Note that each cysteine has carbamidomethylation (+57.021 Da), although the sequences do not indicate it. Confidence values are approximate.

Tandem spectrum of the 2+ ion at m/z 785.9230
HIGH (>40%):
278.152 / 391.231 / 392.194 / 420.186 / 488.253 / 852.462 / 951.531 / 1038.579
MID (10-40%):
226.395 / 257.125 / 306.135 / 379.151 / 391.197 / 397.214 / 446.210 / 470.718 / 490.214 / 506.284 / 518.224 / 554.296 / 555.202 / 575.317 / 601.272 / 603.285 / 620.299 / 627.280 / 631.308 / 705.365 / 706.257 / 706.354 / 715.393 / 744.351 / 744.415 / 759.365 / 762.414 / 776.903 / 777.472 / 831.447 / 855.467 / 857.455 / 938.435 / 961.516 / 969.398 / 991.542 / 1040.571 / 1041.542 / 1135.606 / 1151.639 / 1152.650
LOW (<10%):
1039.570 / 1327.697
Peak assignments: y2 +MK 278.15 | y3 +L 391.23 | y4 +Y 554.30 | y7 +GQI 852.46 | y8 +V 951.53 | y9 +S 1038.58 | y10 +L 1151.64 | b3 +AAN 257.13 | b4 +Y 420.19 | b6 +LS 620.30 | b6-NH3 603.29 | b8-NH3 759.37 | prec-H2O 2+ 776.90 | internal NYL 391.20
Proposed sequence: AANYLSVGQIYLMK
Reliability: very high
Modifications: none; Calculated mass: 1569.8225 Da; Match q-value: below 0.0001; Observed mass: 1569.831 Da

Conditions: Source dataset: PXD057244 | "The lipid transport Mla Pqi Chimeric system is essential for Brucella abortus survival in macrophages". The sample was taken from Brucella abortus. Experimental condition: material: cell lysate; extract: Strep-tag affinity pull-down of MpcA (MagStrep XT beads). The peptides come from proteins digested with trypsin. Measured on timsTOF Pro.